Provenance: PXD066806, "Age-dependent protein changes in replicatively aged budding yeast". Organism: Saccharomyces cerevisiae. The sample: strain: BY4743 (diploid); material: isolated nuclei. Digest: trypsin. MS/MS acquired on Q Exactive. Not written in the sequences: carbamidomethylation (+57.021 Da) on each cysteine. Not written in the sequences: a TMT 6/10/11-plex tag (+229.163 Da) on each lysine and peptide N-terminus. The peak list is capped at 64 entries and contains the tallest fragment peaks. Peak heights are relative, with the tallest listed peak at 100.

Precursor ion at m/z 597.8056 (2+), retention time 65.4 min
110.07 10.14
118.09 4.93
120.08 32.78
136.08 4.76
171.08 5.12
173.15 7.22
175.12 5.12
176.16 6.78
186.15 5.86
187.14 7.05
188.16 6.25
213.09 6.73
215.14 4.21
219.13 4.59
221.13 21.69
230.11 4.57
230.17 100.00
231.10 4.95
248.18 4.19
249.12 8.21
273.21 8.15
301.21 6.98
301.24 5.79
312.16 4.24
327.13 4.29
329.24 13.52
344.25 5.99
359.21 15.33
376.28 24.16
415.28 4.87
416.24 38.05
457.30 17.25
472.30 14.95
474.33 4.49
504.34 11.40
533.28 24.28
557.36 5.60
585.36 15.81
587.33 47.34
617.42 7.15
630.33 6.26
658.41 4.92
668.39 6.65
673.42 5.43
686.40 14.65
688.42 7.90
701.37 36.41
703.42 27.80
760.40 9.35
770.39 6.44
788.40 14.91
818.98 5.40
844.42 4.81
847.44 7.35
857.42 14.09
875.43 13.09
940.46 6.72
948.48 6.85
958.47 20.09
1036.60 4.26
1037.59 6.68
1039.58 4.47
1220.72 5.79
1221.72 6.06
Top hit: ELDNSSTIS 0.99
Mods: only the fixed ones | Elemental formula: C46[13C]4H84N11[15N]O21 | Precursor mass error: -1.0 ppm | Share of listed intensity explained: 39% | Backbone bonds with an ion: 7 of 8 | Neutral mass: 1193.597 Da
Fragment ions:
219.13 y2
230.17 tag ion
359.21 b1
472.30 b2
587.33 b3
701.37 b4
760.40 a5
770.39 b5-H2O
788.40 b5
847.44 a6
857.42 b6-H2O
875.43 b6
958.47 b7-H2O